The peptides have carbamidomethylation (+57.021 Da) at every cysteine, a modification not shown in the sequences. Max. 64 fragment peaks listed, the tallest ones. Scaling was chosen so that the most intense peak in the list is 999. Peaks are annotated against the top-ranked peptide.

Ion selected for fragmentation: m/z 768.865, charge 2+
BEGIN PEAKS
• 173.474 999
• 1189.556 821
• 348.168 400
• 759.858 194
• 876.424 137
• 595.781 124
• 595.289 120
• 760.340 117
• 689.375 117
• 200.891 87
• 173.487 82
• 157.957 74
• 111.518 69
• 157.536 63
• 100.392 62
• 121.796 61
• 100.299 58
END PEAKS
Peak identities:
y8 876.424
y11 +PDT 1189.556
y11²⁺ 595.289
b3 +(pyro)-QVH 348.168
precursor-H2O²⁺ 759.858
precursor-NH3²⁺ 760.340
Suggested sequence: (pyro)-QVHPDTGISNQAMR
Match confidence: low, 60%
Close rivals: other - low, 40%
Observed mass: 1535.715 Da

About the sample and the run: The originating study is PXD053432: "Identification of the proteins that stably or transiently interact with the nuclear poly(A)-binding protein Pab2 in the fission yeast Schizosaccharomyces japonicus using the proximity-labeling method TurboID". Sampled organism(s): Schizosaccharomyces japonicus. The study asks which proteins stably or transiently associate with the nuclear poly(A)-binding protein Pab2 in fission yeast Schizosaccharomyces japonicus, as part of work on Pab2's role in centromeric heterochromatin. Biotinylated proteins from a strain expressing Pab2-TurboID were compared with those from the untagged parental strain. Conditions of this sample: material: vegetative cells; genotype: Pab2-TurboID fusion; treatment: bait: Pab2-TurboID proximity labeling; extract: streptavidin enrichment of biotinylated proteins. Proteins were cut into peptides with trypsin. Acquired on Orbitrap Fusion with HCD.